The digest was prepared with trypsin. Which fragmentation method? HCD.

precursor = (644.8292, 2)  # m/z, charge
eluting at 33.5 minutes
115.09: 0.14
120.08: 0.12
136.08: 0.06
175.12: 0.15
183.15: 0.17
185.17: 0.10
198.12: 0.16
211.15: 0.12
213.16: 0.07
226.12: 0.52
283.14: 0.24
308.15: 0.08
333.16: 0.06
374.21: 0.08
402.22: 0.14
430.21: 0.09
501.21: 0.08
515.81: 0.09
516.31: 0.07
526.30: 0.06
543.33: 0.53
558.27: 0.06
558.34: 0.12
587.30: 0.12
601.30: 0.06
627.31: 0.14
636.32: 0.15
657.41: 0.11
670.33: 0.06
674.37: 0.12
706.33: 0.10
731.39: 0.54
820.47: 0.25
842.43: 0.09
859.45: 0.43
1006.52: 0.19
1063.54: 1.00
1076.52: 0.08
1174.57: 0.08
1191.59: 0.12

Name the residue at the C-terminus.
Arginine, symbol R.

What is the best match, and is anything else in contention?
PQGFQGMPSAIR [99%]

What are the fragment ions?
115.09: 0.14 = unknown
120.08: 0.12 = imm. F
136.08: 0.06 = unknown
175.12: 0.15 = y1
183.15: 0.17 = unknown
185.17: 0.10 = unknown
198.12: 0.16 = a2
211.15: 0.12 = unknown
213.16: 0.07 = unknown
226.12: 0.52 = b2
283.14: 0.24 = b3
308.15: 0.08 = unknown
333.16: 0.06 = int QGF
374.21: 0.08 = unknown
402.22: 0.14 = unknown
430.21: 0.09 = unknown
501.21: 0.08 = unknown
515.81: 0.09 = unknown
516.31: 0.07 = unknown
526.30: 0.06 = y5-17
543.33: 0.53 = y5
558.27: 0.06 = b5
558.34: 0.12 = unknown
587.30: 0.12 = y11-18(2+)
601.30: 0.06 = unknown
627.31: 0.14 = unknown
636.32: 0.15 = p-17(2+)
657.41: 0.11 = unknown
670.33: 0.06 = unknown
674.37: 0.12 = y6
706.33: 0.10 = unknown
731.39: 0.54 = y7
820.47: 0.25 = unknown
842.43: 0.09 = y8-17
859.45: 0.43 = y8
1006.52: 0.19 = y9
1063.54: 1.00 = y10
1076.52: 0.08 = unknown
1174.57: 0.08 = y11-17
1191.59: 0.12 = y11

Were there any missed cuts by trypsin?
No, none.

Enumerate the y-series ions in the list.
y1, y5, y6, y7, y8, y9, y10 and y11.

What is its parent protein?
Polyadenylate-binding protein 4 (PABPC4, Q13310), residues 443 to 454.